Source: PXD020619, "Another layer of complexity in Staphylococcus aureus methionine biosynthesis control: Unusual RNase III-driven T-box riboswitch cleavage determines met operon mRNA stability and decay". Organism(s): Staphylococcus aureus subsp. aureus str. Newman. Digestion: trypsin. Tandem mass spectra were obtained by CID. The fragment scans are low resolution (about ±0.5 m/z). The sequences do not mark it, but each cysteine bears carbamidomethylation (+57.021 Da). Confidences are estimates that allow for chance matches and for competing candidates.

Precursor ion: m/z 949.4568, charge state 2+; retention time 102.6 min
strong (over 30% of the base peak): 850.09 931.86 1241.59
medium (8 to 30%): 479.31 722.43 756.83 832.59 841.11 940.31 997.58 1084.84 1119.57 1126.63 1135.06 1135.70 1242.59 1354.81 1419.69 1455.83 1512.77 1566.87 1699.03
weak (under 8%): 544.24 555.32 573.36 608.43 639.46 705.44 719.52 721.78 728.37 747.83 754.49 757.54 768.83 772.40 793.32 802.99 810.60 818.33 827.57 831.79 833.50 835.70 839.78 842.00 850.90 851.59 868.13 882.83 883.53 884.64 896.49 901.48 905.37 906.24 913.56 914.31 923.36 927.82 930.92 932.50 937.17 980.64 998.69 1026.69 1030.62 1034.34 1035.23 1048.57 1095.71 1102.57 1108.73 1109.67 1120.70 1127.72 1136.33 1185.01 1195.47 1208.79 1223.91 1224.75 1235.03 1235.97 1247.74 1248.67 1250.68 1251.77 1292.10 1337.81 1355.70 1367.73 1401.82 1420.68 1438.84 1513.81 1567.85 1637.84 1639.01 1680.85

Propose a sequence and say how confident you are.
1. AQWGTLDEFKNEFANK (near certain, 99%)

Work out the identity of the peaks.
479.31 y(4), 544.24 b(5), 608.43 y(5), 639.46 b(6)-H2O, 705.44 y(6)-NH3, 722.43 y(6), 754.49 b(7)-H2O, 756.83 y(13)^2, 772.40 b(7), 832.59 y(7)-H2O, 841.11 y(14)-H2O^2, 850.09 y(14)^2, 883.53 b(8)-H2O, 884.64 b(8)-H2O iso1, 901.48 b(8), 940.31 precursor-H2O^2, 980.64 y(8)-NH3, 997.58 y(8), 998.69 y(8) iso1, 1030.62 b(9)-H2O, 1048.57 b(9), 1109.67 y(9)-NH3, 1126.63 y(9), 1127.72 y(9) iso1, 1241.59 y(10), 1242.59 y(10) iso1, 1354.81 y(11), 1355.70 y(11) iso1, 1419.69 b(12), 1420.68 b(12) iso1, 1438.84 y(12)-NH3, 1455.83 y(12), 1512.77 y(13), 1513.81 y(13) iso1, 1566.87 b(13), 1567.85 b(13) iso1, 1637.84 b(14), 1639.01 b(14) iso1, 1680.85 y(14)-H2O, 1699.03 y(14)

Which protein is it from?
Superoxide dismutase [Mn/Fe] 2 (sodM, P66830), residues 104 to 119.